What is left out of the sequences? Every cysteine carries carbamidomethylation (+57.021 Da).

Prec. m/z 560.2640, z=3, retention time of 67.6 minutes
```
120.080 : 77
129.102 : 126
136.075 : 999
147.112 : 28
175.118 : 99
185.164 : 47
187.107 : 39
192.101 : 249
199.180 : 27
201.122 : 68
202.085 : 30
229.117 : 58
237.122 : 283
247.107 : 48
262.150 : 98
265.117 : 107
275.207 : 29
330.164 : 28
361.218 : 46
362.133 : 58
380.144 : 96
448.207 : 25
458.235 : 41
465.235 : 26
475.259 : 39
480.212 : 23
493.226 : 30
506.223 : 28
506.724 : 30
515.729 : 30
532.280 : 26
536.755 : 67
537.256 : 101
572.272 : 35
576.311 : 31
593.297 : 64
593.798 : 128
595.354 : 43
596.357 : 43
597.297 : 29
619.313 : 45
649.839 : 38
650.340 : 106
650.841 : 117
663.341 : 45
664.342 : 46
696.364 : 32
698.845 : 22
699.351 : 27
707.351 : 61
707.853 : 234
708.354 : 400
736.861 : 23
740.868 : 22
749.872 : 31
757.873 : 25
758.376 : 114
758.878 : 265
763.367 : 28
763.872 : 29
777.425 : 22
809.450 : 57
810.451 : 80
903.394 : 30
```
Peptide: YTDLIASDISTNVSR with an aluminium ion in place of three protons (+23.958 Da) (unlocalised) 90%
Species: Nitrososphaera viennensis
Neutral mass: 1677.770 Da
Peaks accounted for: 136.08 [immonium Y], 175.12 [y1+], 187.11 [int(VS)], 201.12 [int(IS)], 229.12 [int(DL)], 237.12 [a2+], 247.11 [b2-H2O+], 262.15 [y2+], 265.12 [b2+], 330.16 [int(TDL)], 361.22 [y3+], 362.13 [b3-H2O+], 380.14 [b3+], 458.24 [y4-NH3+], 465.24 [a4+], 475.26 [y4+], 493.23 [b4+], 576.31 [y5+], 663.34 [y6+]

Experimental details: The sample was sourced from Nitrososphaera viennensis EN76. Sample details: strain: EN76; material: membrane protein complex (ammonia monooxygenase band); treatment: DSSO cross-linking; medium: freshwater medium with ammonium chloride and pyruvate, continuous culture; extract: DDM membrane extract, BN-PAGE band 7. Proteolysis was carried out with trypsin. Instrument used: Q Exactive HF. Fragmentation used: HCD.